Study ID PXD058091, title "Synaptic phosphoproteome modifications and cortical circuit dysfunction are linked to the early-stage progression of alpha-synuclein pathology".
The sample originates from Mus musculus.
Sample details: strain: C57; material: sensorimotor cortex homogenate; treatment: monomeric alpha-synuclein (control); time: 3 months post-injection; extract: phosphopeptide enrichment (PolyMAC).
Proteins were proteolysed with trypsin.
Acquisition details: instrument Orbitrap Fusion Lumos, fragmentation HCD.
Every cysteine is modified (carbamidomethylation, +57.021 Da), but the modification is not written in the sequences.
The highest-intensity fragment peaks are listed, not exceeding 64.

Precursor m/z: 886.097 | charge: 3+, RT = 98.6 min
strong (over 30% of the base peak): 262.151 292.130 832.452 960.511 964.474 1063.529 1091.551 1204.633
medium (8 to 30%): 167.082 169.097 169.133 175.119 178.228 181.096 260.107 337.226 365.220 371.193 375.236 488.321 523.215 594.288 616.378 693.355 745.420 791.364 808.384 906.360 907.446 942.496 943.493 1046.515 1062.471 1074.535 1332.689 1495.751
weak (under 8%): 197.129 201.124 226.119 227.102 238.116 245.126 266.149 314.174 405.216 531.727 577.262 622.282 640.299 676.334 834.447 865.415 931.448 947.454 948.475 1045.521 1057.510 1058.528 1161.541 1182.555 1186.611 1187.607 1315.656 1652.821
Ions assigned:
mz,ion
1091.551,y9
832.452,y7
960.511,y8
1204.633,y10
292.130,int(YQ)
262.151,y2
964.474,b10-H3PO4
693.355,b7-H3PO4
808.384,b8-H3PO4
745.420,y6
175.119,y1
375.236,y3
943.493,y8-NH3
1332.689,y11
907.446,b9-H3PO4
616.378,y5
1495.751,y12
906.360,b8
942.496,y8-H2O
488.321,y4
594.288,b6-H3PO4
365.220,b4-H3PO4
169.097,b2-H3PO4
169.133,int(PV-CO)
371.193,int(EQL)
260.107,int(MQ)
1315.656,y11-NH3
266.149,b3-H3PO4
1187.607,y10-NH3
405.216,int(YQL)
314.174,int(VDV)
245.126,y2-NH3
201.124,int(LS)
197.129,int(PV)
Best candidate: VS[Phospho]PVNDVDVGVYQLMQSEQLLSR
P(correct): 99%
Monoisotopic mass: 2655.2615 Da; Explained intensity: 74%; Bonds covered: 13 of 22; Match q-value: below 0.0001; Protein match: Charged multivesicular body protein 7 (Chmp7, Q8R1T1)